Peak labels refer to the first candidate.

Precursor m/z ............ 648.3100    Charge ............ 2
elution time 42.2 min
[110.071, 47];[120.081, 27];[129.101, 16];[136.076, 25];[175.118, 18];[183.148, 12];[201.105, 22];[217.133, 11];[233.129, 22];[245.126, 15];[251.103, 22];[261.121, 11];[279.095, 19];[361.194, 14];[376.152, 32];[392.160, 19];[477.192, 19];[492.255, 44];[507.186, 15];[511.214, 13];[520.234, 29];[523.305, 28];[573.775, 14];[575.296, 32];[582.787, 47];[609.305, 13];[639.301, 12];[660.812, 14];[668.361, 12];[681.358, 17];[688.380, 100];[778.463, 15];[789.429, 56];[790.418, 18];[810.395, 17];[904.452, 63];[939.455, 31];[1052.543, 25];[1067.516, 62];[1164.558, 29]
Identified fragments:
136.076: imm Y
175.118: y1
201.105: a2
233.129: internal-PY-CO
251.103: internal-YD-CO
261.121: internal-PY
279.095: internal-YD
376.152: internal-PYD
392.160: b3
492.255: y4
507.186: b4
573.775: y10-H2O(2+)
582.787: y10(2+)
639.301: p-H2O(2+)
688.380: y6
789.429: y7
904.452: y8
1067.516: y9
1164.558: y10
Possible peptides:
- MPYDTPVPGYR - 0.99
Modified residues: none
Elemental formula: C59H86N14O17S
Calculated monoisotopic mass: 1294.6016 Da
Precursor mass error: +3.0 ppm
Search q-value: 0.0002
Precursor neutral mass: 1294.605 Da
Cleavage: one end was not made by the enzyme

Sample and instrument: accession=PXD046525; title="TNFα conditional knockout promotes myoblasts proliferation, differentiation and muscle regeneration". Sampled organism(s): Mus musculus. Recorded for this sample: material: primary myoblasts; genotype: floxed control (Tnf flox); time: 2 days differentiation; extract: cytoplasmic protein fraction. Digestion: trypsin. Measured on Orbitrap Exploris 480 (HCD).